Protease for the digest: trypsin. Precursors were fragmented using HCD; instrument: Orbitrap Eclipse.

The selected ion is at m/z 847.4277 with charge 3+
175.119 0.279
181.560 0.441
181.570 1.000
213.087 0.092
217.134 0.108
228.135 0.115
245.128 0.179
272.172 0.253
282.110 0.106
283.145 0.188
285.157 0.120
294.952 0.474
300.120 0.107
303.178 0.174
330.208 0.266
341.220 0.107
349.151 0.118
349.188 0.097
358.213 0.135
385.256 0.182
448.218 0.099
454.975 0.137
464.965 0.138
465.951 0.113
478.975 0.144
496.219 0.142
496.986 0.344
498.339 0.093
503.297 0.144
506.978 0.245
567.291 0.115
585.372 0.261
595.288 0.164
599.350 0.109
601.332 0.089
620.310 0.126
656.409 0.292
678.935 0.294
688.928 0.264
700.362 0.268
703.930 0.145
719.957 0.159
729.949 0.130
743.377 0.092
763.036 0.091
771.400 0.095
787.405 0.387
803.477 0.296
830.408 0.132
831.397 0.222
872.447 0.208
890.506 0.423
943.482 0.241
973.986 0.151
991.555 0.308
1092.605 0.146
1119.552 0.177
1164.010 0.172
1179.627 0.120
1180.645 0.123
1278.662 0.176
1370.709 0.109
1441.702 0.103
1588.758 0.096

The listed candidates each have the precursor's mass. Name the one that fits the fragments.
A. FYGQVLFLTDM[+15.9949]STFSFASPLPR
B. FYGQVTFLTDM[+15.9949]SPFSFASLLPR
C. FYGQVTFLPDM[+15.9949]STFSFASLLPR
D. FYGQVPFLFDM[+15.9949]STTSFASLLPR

Candidate D, FYGQVPFLFDM[+15.9949]STTSFASLLPR.

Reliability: 0.99
Explained peaks: 890.506 is y8 | 991.555 is y9 | 803.477 is y7 | 656.409 is y6 | 175.119 is y1 | 585.372 is y5 | 272.172 is y2 | 283.145 is a2 | 385.256 is y3 | 595.288 is b5 | 1092.605 is y10 | 496.219 is b4 | 358.213 is PFL internal | 620.310 is PFLFD internal | 285.157 is GQV internal | 1179.627 is y11 | 349.151 is YGQ internal | 567.291 is a5 | 1441.702 is y13 | 448.218 is YGQV internal | 1588.758 is y14 | 498.339 is y4